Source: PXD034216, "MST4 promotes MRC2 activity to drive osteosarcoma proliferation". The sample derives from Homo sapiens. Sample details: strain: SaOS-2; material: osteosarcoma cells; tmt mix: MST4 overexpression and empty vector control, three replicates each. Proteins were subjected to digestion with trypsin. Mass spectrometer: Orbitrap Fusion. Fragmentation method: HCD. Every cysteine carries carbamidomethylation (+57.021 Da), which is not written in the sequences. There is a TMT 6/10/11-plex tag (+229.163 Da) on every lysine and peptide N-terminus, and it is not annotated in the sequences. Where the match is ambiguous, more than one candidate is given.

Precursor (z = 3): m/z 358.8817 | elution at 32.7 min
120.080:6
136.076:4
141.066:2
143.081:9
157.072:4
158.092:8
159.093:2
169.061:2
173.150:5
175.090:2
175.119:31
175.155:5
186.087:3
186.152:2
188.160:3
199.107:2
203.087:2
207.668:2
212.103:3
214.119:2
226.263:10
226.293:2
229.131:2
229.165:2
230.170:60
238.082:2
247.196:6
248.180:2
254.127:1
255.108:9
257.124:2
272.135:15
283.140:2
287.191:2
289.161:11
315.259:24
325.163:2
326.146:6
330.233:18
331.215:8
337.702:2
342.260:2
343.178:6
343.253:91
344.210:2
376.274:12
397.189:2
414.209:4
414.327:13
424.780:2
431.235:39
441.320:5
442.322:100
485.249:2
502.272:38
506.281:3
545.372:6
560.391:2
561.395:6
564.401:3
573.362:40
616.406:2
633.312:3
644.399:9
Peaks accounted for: 175.12 -> y1 +R | 289.16 -> y2 +N | 431.24 -> y4 +AA | 502.27 -> y5 +A | 633.31 -> y6 +M | 343.25 -> b1 +L | 442.32 -> b2 +V | 573.36 -> b3 +M | 644.40 -> b4 +A | 158.09 -> y1-NH3 | 272.14 -> y2-NH3 | 414.21 -> y4-NH3 | 485.25 -> y5-NH3 | 315.26 -> a1 | 414.33 -> a2 | 545.37 -> a3 | 616.41 -> a4 | 143.08 -> internal AA | 186.09 -> internal AN | 214.12 -> internal AAA | 257.12 -> internal AAN | 230.17 -> whole tag
Suggested sequence: LVMAAANR [99%]
Mods: only the fixed ones
Elemental formula: C43[13C]4H84N13[15N]O12S
Precursor error: +1.3 ppm
Backbone bonds with an ion: 6 of 7
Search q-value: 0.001
Source protein: Trifunctional enzyme subunit beta, mitochondrial (HADHB, P55084)
Residues: 437-444
Precursor neutral mass: 1073.623 Da
Stretches of unproven order: none